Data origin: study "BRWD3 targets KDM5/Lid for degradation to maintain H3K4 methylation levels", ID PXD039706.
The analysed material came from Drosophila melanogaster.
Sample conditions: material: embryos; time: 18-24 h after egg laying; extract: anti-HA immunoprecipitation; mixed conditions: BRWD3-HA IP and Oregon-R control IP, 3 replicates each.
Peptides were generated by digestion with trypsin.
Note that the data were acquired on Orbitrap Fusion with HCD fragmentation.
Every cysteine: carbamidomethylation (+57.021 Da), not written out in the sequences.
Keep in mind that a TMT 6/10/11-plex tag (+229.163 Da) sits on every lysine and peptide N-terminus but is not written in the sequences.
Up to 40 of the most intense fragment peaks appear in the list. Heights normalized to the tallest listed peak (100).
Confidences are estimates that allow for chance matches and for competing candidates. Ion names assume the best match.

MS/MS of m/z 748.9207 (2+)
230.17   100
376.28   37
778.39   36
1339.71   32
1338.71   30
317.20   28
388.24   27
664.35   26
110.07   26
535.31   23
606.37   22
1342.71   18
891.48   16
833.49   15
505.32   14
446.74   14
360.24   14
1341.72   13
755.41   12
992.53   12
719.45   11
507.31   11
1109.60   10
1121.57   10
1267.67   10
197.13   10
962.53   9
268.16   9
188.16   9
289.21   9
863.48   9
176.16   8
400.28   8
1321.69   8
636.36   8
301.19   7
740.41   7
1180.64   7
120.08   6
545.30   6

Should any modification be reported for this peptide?
The answer is no.

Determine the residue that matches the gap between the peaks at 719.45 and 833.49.
Measured gap 114.04 versus residue mass 114.04: a match to asparagine (N).

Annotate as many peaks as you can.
[(120.08, "imm(F)"), (230.17, "cleaved tag"), (289.21, "a1"), (317.20, "b1"), (360.24, "a2"), (376.28, "y1"), (388.24, "b2"), (505.32, "y2"), (507.31, "a3"), (535.31, "b3"), (606.37, "y3"), (636.36, "a4"), (664.35, "b4"), (719.45, "y4"), (740.41, "p-NH3^2"), (778.39, "b5"), (833.49, "y5"), (863.48, "a6"), (891.48, "b6"), (962.53, "y6"), (992.53, "b7"), (1109.60, "y7"), (1121.57, "b8"), (1180.64, "y8")]

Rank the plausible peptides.
  SAFENLTEK [0.99]